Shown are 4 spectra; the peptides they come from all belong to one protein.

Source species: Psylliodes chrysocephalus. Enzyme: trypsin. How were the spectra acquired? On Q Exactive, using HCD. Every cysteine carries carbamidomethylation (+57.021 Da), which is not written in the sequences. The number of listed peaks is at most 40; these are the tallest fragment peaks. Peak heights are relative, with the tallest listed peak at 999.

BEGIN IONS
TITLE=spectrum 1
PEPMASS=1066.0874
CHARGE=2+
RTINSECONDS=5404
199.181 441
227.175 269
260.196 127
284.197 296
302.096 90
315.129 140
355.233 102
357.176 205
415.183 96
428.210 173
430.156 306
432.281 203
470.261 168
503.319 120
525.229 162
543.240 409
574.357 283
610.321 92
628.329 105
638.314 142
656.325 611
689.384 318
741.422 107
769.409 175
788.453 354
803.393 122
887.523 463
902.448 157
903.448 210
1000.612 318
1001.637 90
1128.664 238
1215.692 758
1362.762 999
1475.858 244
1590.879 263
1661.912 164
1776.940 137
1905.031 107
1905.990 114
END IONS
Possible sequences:
1. IIGADADIFSQIVVDAATAIK 0.99
Marked peaks:
y13 1362.762
y12 1215.692
b7 656.325
y9 887.523
a2 199.181
y8 788.453
y10 1000.612
y7 689.384
b3 284.197
y6 574.357
b2 227.175
y15 1590.879
y14 1475.858
y11 1128.664
internal IGAD 357.176
y4 432.281
b8 769.409
b5 470.261
y16 1661.912
b7-18 638.314
internal GADA 315.129
y17 1776.940
y2 260.196
y5 503.319
a7 628.329
b4 355.233
internal DADI 415.183
internal DAD 302.096

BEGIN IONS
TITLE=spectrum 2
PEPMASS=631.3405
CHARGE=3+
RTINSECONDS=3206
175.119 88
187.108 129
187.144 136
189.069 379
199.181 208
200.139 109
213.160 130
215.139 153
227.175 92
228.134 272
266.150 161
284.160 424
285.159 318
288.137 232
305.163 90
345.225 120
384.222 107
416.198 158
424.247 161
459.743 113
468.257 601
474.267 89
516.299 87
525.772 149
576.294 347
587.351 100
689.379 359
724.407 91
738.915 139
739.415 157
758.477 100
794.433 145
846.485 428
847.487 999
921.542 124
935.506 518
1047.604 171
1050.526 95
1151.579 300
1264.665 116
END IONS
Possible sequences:
1. MGVQVLITDPNHLEGIR 0.99
Marked peaks:
y8^2+ 468.257
y8 935.506
b2 189.069
y12^2+ 689.379
y10^2+ 576.294
internal GVQ 285.159
y10 1151.579
internal VQ 228.134
b3 288.137
internal LI-28 199.181
b4 416.198
y13^2+ M+1 739.415
internal IT 215.139
y9^2+ 525.772
y14-17^2+ 794.433
y13^2+ 738.915
internal IT-28 187.144
internal VL 213.160
y3 345.225
y11 1264.665
y8-17^2+ 459.743
internal VQ-28 200.139
internal GVQV 384.222
y5 587.351
y9 1050.526
internal LI 227.175
y6 724.407
y4 474.267
y1 175.119

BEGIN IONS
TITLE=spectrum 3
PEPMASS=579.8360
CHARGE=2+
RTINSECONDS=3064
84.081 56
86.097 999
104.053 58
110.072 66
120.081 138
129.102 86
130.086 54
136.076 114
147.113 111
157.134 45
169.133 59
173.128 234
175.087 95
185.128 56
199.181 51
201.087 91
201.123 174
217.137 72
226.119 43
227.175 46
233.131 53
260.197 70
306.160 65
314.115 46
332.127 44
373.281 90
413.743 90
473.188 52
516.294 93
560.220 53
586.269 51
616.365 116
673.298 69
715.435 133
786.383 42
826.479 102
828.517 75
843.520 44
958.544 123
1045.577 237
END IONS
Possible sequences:
1. ISDDELIIIK 0.99
Marked peaks:
L/I immonium 86.097
y9 1045.577
a2 173.128
b2 201.123
y8 958.544
y1 147.113
y3 373.281
y1-18 129.102
y2 260.197
b6 673.298
K-17 immonium 84.081
y1-17 130.086
b5 560.220
internal DDEL 473.188
internal LI-28 199.181
internal LI 227.175
y7 843.520
b7 786.383

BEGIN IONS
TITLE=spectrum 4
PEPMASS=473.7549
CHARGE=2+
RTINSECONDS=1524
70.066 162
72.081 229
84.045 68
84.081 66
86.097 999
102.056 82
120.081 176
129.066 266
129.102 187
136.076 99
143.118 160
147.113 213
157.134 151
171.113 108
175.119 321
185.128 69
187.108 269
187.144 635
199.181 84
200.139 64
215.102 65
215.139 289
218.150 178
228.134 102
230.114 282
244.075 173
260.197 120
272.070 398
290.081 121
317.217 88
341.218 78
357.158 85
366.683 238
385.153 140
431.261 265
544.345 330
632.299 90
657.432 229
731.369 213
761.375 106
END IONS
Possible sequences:
1. ECIINVAK 0.99
Marked peaks:
L/I immonium 86.097
b2-18 272.070
y5 544.345
y4 431.261
y6 657.432
V immonium 72.081
y1 147.113
y1-18 129.102
y2 218.150
internal VA-28 143.118
b3-18 385.153
b2 290.081
internal VA 171.113
internal IN 228.134
y3 317.217
a1 102.056
internal IIN 341.218
E-18 immonium 84.045
K-17 immonium 84.081
y2-18 200.139

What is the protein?
T-complex protein 1 subunit alpha (PSYICH_LOCUS13950, A0A9P0D6S4).

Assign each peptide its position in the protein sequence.
ECIINVAK (149-156), IIGADADIFSQIVVDAATAIK (163-183), MGVQVLITDPNHLEGIR (251-267), ISDDELIIIK (359-368).

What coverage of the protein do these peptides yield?
Out of 558 residues, 56; that is 10%.